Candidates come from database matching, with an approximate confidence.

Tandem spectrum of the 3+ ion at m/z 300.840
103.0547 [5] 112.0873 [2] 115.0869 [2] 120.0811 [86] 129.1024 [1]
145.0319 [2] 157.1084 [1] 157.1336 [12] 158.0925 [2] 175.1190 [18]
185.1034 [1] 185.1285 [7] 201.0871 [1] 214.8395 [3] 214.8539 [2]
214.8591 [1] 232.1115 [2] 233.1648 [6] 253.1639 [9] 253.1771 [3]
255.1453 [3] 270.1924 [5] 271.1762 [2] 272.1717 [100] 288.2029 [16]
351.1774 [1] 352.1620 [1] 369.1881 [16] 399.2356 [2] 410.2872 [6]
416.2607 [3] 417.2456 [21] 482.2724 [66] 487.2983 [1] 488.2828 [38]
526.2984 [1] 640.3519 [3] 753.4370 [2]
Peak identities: 175.1190 -> y1, 288.2029 -> y2, 416.2607 -> y3, 640.3519 -> y5, 753.4370 -> y6, 157.1084 -> y1-H2O, 158.0925 -> y1-NH3, 270.1924 -> y2-H2O, 271.1762 -> y2-NH3, 399.2356 -> y3-NH3, 233.1648 -> a2, 112.0873 -> Imm-R-NH3, 120.0811 -> Imm-F
Leading candidate: FIHSQLR
Confidence: moderate
Alternatives: FIRPDPR - very low
More than one peptide fits the precursor and some of the fragments.
Observed mass: 899.498 Da

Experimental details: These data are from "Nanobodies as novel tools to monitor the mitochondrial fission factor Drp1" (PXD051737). This one is from Homo sapiens. The proteins underwent trypsin digestion. Spectra from Q Exactive HF. Multiply charged fragments may be listed at their singly charged m/z, since the data were charge-deconvoluted.